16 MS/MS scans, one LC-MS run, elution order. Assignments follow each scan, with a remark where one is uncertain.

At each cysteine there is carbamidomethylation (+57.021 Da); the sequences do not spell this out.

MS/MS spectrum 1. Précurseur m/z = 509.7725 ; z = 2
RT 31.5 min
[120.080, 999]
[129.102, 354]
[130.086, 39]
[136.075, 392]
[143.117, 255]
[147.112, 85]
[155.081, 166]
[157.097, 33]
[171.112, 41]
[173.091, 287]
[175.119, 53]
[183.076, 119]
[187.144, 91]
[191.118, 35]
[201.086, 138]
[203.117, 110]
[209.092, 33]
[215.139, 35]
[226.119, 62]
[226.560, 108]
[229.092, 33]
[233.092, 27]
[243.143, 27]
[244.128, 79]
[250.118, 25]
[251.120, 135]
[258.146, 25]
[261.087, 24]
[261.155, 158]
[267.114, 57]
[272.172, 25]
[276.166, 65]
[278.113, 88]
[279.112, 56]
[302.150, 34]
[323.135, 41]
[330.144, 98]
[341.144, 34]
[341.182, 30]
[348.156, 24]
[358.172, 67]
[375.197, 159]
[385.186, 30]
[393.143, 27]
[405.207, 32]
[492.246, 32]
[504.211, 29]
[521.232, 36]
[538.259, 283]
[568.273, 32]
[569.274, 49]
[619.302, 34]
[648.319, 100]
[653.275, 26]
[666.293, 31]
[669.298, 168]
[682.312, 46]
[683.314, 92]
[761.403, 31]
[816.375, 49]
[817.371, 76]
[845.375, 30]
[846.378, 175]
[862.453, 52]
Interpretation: GVTLSEEGVK
How sure: 0.40
Assignments: [(147.112, "y1"), (648.319, "y6"), (761.403, "y7"), (862.453, "y8"), (157.097, "b2"), (258.146, "b3"), (130.086, "y1-NH3"), (129.102, "a2")]
Apparently also in the isolation window: EAFMYNNK (2+, m/z 508.73): b2 201.086, y2 261.155, b3 348.156, y3 375.197, y4 538.259, y5 669.298, y6 816.375

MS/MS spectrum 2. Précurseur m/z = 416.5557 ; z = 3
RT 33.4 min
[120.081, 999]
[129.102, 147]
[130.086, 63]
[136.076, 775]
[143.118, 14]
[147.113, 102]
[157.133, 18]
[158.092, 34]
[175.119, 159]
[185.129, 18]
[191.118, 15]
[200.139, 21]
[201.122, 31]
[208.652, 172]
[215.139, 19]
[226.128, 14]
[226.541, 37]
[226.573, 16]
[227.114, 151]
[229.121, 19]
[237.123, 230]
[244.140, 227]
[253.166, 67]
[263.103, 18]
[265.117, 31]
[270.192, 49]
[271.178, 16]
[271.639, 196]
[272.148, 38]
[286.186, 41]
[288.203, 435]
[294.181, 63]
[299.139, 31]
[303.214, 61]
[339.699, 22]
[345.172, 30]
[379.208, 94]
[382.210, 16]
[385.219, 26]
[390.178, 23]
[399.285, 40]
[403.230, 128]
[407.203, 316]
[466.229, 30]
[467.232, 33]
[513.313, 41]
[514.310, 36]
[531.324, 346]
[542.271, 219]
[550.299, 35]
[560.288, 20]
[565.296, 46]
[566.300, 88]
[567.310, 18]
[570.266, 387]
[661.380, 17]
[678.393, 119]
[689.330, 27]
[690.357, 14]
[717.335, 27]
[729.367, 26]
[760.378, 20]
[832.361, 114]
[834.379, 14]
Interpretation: unassigned

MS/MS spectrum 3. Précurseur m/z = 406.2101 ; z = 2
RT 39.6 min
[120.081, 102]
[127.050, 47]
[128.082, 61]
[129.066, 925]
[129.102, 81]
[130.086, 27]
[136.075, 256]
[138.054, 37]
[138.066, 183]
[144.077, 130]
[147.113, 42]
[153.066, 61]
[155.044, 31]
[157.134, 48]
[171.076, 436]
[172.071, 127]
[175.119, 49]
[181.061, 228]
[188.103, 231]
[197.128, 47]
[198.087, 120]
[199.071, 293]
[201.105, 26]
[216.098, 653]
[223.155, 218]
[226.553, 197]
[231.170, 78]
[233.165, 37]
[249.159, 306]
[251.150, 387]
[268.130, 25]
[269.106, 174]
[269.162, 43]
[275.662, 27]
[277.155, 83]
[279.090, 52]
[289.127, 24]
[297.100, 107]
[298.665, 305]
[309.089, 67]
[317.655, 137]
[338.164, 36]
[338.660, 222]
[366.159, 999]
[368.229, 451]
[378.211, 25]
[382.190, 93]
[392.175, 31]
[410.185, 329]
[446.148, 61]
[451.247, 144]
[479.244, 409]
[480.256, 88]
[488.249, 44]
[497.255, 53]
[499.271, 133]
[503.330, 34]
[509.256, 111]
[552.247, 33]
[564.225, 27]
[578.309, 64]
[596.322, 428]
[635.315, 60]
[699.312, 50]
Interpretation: unassigned

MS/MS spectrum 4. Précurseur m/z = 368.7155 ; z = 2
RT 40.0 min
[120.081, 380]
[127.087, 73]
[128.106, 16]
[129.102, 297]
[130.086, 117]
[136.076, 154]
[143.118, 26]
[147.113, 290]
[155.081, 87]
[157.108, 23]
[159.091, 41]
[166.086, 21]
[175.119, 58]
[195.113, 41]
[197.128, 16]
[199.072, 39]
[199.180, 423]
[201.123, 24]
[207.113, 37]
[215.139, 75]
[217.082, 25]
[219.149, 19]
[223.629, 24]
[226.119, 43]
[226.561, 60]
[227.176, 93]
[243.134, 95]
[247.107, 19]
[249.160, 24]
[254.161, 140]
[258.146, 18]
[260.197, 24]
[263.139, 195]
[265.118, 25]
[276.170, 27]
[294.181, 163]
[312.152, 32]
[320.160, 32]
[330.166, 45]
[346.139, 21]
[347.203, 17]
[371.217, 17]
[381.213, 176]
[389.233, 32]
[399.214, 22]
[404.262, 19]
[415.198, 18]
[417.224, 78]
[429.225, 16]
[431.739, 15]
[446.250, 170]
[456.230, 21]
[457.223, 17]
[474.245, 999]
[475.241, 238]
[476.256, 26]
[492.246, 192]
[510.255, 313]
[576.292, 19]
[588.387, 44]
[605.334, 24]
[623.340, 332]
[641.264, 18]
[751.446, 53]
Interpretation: no reliable match

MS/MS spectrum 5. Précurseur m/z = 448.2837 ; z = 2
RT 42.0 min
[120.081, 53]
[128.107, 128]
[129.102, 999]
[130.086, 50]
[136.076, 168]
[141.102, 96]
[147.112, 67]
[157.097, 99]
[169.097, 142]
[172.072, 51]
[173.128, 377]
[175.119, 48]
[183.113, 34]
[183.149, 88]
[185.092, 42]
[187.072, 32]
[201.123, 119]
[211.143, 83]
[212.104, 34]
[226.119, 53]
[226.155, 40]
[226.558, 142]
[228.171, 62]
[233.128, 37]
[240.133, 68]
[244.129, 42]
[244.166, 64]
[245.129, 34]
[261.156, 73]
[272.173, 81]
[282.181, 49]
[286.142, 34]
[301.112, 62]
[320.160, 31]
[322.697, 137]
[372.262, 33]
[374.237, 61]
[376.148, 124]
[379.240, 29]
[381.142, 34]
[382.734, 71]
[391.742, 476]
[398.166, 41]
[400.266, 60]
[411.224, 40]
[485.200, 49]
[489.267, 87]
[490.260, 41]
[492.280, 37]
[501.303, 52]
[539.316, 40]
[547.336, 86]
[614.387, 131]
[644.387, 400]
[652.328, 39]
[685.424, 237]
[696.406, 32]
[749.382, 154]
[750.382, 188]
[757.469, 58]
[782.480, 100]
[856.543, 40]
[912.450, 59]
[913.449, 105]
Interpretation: LPLSLQPK
How sure: 0.50
Assignments: [(147.112, "y1"), (244.166, "y2"), (685.424, "y6"), (782.480, "y7"), (391.742, "y7²⁺"), (211.143, "b2"), (129.102, "y1-H2O"), (130.086, "y1-NH3"), (226.155, "y2-H2O"), (382.734, "y7-H2O²⁺"), (183.149, "a2")]
Apparently also in the isolation window: SPNGEVLPFKPR (3+, m/z 447.58): y1 175.119, b2 185.092, y2 272.173, y3 400.266, b5 485.200, y4 547.336, y5 644.387, y6 757.469, y7 856.543

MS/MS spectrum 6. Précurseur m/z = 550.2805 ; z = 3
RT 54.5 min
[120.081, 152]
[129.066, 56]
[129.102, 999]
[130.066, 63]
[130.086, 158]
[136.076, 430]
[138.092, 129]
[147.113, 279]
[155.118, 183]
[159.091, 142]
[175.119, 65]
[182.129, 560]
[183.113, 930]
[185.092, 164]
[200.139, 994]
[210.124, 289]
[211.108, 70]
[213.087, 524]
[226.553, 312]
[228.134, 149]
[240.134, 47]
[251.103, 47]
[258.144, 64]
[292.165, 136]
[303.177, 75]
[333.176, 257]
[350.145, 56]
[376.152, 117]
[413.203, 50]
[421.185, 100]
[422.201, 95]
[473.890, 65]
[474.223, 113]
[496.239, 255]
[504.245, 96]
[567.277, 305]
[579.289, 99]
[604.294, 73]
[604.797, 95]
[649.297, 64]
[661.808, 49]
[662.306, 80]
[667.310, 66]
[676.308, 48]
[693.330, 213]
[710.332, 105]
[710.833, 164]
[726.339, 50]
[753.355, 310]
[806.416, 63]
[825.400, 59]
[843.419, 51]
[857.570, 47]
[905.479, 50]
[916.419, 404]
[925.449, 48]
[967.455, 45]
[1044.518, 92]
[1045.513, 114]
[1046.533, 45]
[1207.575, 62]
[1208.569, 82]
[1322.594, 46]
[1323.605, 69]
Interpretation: EKMHFAVINFEQR
How sure: 0.90
Mods: none
Chemical formula: C74H113N21O20S
Cleavages seen: 7 of 12
Assignments: [(175.119, "y1"), (303.177, "y2"), (579.289, "y4"), (693.330, "y5"), (806.416, "y6"), (905.479, "y7"), (258.144, "b2"), (843.419, "b7"), (676.308, "y5-NH3"), (240.134, "b2-H2O"), (726.339, "b6-H2O"), (825.400, "b7-H2O"), (413.203, "b7-H2O²⁺"), (120.081, "Imm-F")]
Apparently also in the isolation window: QVPDYKYWAYGEK (3+, m/z 549.60): y1 147.113, b2 228.134, y3 333.176, y4 496.239, y5 567.277, y6 753.355, y7 916.419, y8 1044.518, y9 1207.575

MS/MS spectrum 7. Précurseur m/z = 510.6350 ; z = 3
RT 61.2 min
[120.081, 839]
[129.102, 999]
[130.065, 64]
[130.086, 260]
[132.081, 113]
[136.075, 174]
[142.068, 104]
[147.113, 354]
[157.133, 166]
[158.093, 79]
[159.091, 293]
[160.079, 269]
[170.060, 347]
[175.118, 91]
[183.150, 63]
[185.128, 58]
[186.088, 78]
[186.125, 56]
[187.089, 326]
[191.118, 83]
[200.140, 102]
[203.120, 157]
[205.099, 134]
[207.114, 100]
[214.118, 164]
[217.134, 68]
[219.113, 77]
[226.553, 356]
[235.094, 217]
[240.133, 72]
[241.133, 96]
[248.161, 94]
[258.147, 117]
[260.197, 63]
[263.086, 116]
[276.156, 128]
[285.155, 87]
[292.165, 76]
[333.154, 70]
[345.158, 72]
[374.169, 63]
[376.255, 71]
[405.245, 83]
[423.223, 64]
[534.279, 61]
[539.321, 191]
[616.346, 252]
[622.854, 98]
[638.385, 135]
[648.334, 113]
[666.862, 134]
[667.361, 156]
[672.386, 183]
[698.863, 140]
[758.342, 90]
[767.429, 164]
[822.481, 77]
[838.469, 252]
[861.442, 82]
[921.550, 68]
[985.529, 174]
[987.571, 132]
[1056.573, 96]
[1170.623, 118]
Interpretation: AKVPFEIKIDELK
How sure: 0.70
Assignments: [(147.113, "y1"), (260.197, "y2"), (987.571, "y8"), (616.346, "y10²⁺"), (200.140, "b2"), (129.102, "y1-H2O"), (130.086, "y1-NH3"), (120.081, "Imm-F")]
Apparently also in the isolation window: MMVNAFAEVYKTK (3+, m/z 511.26): y2 248.161, b2 263.086, y3 376.255, y4 539.321, y5 638.385, y6 767.429, y7 838.469, y8 985.529, y9 1056.573

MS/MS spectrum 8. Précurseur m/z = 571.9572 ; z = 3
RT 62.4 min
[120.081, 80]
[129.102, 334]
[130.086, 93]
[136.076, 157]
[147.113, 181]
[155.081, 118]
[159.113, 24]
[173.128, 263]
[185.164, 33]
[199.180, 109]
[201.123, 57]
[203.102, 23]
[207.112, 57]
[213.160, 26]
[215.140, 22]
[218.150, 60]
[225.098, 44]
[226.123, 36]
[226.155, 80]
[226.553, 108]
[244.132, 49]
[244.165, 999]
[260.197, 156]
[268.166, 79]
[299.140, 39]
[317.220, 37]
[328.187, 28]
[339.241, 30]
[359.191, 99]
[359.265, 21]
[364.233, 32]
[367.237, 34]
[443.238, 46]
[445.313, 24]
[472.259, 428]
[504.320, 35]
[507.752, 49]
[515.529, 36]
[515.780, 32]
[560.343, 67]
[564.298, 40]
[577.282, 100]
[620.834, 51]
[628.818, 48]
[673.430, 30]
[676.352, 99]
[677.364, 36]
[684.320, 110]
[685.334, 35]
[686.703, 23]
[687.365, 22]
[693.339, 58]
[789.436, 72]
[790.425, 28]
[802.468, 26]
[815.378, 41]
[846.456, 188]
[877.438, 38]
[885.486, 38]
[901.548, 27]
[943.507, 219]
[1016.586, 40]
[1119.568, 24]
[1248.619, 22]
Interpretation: no peptide assigned
Part of the spectrum fits: SIPGLVSDDLK (2+, m/z 572.32): y1 147.113, b2 201.123, y2 260.197, y5 577.282, y6 676.352, y7 789.436, y8 846.456, y9 943.507

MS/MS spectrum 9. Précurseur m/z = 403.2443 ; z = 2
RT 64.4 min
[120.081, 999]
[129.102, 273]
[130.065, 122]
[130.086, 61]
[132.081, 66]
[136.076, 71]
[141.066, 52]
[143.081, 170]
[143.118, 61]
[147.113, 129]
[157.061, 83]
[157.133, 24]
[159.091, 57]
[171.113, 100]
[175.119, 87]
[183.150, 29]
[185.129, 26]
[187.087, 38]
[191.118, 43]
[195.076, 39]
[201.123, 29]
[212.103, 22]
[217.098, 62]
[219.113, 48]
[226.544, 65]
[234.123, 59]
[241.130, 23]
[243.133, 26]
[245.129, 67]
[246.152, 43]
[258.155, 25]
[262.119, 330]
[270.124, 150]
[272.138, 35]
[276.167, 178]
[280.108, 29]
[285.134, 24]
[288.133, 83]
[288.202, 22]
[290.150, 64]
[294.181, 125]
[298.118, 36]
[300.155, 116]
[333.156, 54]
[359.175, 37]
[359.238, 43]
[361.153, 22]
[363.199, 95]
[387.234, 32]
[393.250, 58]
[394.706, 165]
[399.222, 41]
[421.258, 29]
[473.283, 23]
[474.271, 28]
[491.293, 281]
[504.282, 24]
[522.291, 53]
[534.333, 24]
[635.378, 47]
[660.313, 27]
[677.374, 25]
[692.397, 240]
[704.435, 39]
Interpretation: LGLEVFK
How sure: 0.95
Mods: none
Chemical formula: C39H64N8O10
Cleavages seen: 6 of 6
Assignments: [(147.113, "y1"), (294.181, "y2"), (393.250, "y3"), (522.291, "y4"), (635.378, "y5"), (692.397, "y6"), (171.113, "b2"), (129.102, "y1-H2O"), (130.086, "y1-NH3"), (504.282, "y4-H2O"), (143.118, "a2"), (300.155, "int. GLE"), (399.222, "int. GLEV"), (120.081, "Imm-F")]

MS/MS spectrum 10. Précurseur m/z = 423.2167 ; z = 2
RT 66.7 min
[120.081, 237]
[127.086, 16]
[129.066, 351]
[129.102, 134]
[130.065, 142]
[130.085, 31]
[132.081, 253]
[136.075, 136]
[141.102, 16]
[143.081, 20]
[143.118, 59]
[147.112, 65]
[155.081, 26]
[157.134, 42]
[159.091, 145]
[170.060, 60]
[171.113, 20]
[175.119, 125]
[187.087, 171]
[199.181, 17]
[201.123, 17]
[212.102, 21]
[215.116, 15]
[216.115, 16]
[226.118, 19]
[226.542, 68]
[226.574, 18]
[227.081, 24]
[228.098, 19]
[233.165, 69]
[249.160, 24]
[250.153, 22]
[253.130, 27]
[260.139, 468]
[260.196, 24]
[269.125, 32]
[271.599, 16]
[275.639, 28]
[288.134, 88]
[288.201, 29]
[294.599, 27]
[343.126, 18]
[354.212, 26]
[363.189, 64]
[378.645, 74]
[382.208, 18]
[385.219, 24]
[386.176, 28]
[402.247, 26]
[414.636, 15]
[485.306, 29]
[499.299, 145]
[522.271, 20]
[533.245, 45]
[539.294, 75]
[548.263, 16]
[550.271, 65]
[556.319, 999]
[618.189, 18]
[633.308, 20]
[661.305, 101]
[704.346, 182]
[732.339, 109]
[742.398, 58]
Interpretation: no peptide assigned

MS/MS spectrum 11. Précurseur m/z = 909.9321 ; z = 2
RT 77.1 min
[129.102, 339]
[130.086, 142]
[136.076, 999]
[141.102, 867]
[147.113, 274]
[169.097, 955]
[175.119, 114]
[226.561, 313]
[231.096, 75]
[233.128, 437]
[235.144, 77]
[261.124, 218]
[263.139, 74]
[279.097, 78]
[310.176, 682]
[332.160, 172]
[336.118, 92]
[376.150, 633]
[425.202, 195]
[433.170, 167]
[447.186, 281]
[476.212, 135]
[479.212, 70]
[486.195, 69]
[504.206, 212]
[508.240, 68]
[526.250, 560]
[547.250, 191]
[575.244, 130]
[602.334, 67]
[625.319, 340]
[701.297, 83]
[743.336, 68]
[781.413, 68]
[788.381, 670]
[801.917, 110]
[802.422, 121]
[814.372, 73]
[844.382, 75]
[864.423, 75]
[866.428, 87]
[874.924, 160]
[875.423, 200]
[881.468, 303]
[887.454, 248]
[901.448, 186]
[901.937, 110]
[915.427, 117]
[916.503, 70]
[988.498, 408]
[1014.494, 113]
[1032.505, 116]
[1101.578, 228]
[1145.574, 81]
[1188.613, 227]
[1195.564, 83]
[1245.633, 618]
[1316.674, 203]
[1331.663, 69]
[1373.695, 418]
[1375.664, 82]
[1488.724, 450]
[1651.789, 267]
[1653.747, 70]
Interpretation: unknown
Part of the spectrum fits: APYDGAGSLTVYVTDYK (2+, m/z 910.44): y1 147.113, b2 169.097, y2 310.176, b3 332.160, y3 425.202, b4 447.186, b5 504.206, y4 526.250, b6 575.244, y5 625.319, y6 788.381, y7 887.454, y8 988.498, b11 1032.505, y9 1101.578, y10 1188.613, b12 1195.564, y11 1245.633, y12 1316.674, y13 1373.695, y14 1488.724, y15 1651.789

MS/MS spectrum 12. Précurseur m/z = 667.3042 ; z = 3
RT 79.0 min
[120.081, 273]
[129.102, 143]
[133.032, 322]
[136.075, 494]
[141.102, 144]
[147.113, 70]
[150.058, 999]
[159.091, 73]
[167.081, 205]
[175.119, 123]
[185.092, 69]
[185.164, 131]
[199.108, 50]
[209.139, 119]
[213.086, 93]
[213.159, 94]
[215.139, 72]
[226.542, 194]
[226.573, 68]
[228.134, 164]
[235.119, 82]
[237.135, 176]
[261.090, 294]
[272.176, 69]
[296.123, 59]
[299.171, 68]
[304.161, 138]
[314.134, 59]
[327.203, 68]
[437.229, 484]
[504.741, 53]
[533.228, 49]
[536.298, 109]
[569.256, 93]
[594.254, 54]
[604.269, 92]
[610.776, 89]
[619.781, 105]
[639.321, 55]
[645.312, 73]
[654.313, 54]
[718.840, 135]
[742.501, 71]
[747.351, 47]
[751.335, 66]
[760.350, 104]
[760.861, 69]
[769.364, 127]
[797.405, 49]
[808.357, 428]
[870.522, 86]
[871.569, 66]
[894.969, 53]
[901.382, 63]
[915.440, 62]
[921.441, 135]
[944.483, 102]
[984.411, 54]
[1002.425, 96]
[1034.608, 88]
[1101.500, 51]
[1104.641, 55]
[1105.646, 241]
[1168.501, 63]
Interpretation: no peptide assigned
Part of the spectrum fits: VLNLCSNNYLGFANDER (3+, m/z 666.98): y1 175.119, b2 213.159, y2 304.161, b3 327.203, y4 533.228, y5 604.269, y6 751.335, y7 808.357, b8 915.440, y8 921.441

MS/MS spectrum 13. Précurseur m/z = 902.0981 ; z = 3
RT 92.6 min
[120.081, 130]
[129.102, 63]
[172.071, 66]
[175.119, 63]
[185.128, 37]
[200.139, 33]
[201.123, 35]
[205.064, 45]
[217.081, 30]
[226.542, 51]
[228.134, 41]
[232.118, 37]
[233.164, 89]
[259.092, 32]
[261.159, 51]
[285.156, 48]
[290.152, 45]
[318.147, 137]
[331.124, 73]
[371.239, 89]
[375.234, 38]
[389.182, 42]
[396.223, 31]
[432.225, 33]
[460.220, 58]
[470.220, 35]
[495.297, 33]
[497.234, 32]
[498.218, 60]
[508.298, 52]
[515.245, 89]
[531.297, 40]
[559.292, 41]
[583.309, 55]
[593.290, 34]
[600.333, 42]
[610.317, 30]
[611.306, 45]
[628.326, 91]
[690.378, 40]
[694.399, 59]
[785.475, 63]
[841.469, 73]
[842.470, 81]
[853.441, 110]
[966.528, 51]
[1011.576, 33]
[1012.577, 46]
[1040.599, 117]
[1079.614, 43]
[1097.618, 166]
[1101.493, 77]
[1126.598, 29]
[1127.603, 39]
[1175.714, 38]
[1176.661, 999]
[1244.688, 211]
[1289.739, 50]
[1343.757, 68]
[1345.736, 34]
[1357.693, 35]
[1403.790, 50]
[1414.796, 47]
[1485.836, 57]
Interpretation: NGITVLSIEYIDNGNPFDNMNAHR
How sure: 0.30
Assignments: [(175.119, "y1"), (1101.493, "y9"), (172.071, "b2"), (285.156, "b3"), (120.081, "Imm-F")]
Apparently also in the isolation window: M[Oxidation]GIAAVFGPGTPISEIVK (2+, m/z 901.99): b2 205.064, b3 318.147, b5 460.220, b6 559.292, y7 785.475, y10 1040.599, y11 1097.618, y12 1244.688, y13 1343.757, y14 1414.796, y15 1485.836

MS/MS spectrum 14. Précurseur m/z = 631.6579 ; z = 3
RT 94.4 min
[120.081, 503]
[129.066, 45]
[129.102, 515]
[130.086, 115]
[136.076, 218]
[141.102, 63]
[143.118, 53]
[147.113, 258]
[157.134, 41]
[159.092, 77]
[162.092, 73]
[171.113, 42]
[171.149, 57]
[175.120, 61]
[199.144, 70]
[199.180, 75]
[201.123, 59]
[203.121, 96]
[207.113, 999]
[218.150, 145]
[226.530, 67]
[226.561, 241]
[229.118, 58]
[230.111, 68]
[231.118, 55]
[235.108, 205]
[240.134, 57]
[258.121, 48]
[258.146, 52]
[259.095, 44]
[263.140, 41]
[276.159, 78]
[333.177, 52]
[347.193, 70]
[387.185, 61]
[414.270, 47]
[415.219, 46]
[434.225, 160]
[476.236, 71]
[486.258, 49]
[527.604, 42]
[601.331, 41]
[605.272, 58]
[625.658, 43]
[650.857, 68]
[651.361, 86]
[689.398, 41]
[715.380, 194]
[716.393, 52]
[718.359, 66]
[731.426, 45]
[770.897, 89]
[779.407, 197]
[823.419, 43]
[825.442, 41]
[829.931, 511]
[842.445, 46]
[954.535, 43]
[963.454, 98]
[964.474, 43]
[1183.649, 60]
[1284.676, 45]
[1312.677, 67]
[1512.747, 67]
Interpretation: none found

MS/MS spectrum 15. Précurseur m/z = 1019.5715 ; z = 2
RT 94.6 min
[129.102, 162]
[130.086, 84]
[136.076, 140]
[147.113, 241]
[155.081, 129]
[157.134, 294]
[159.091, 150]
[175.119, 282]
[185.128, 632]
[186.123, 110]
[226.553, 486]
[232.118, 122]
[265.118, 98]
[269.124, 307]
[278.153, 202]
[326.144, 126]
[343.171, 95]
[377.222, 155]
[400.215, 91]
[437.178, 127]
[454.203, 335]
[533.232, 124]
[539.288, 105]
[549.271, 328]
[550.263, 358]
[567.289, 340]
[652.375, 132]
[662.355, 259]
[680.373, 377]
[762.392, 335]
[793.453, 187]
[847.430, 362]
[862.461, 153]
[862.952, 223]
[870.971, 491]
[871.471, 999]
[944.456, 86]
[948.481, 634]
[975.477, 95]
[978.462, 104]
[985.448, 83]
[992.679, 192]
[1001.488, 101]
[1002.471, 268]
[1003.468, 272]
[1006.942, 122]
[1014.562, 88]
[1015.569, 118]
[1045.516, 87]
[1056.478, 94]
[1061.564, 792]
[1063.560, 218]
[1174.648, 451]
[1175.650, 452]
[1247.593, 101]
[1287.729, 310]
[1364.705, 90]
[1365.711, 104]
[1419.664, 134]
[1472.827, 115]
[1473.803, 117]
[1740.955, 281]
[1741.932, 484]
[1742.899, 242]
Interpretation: unassigned

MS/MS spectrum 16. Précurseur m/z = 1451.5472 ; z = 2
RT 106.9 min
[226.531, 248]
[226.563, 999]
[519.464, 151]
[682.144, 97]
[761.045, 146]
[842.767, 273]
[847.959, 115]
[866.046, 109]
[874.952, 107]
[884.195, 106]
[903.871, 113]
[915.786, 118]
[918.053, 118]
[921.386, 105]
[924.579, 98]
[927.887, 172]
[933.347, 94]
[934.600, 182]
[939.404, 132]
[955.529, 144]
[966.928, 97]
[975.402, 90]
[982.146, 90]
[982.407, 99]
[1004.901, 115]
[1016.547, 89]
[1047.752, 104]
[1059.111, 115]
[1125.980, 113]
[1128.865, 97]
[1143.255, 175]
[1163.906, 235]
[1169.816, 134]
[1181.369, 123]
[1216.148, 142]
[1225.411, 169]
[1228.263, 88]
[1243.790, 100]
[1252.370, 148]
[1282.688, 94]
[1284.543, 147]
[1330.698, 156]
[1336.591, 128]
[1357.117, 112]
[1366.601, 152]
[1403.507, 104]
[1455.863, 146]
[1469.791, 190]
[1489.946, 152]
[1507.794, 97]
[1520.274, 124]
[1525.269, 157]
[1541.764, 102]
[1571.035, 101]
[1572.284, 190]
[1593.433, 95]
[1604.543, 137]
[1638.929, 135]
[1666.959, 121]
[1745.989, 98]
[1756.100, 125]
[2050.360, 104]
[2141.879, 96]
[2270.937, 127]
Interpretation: unknown

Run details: Origin (species): Fervidobacterium pennivorans DSM 9078. Experimental condition: strain: DSM 9078; genome: CP003260. Peptides were produced with trypsin as the protease. Spectrometer: Orbitrap Exploris 480.